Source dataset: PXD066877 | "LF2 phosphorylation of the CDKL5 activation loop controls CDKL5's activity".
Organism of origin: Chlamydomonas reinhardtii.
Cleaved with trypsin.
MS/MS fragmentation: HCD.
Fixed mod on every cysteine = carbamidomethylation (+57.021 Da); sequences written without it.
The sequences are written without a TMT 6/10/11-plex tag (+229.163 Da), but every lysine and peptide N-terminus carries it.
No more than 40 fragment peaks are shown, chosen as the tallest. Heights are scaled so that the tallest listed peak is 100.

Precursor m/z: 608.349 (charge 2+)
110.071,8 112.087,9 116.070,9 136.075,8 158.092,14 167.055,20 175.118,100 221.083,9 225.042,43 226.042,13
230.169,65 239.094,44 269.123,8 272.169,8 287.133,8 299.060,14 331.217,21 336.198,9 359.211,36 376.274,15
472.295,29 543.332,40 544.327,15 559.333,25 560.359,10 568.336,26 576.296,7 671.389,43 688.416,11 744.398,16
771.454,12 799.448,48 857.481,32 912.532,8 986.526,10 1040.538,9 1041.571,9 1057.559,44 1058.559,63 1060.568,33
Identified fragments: {"y1": 175.118, "y6": 744.398, "y7": 857.481, "b1": 359.211, "b2": 472.295, "b3": 543.332, "b4": 671.389, "b5": 799.448, "b6": 912.532, "b7": 1041.571, "y1-17": 158.092, "y2-17": 287.133, "a1": 331.217, "a5": 771.454, "imm(R-17)": 112.087, "tag ion": 230.169}
Match: ELAQQIER
Assignment confidence: 0.99
PTMs: only the fixed ones; Elemental formula: C49[13C]4H91N14[15N]O17; Theoretical neutral mass: 1214.6822 Da; Explained intensity: 52%; Bond coverage: 7 of 7; Protein's organism: Chlamydomonas reinhardtii; Observed mass: 1214.683 Da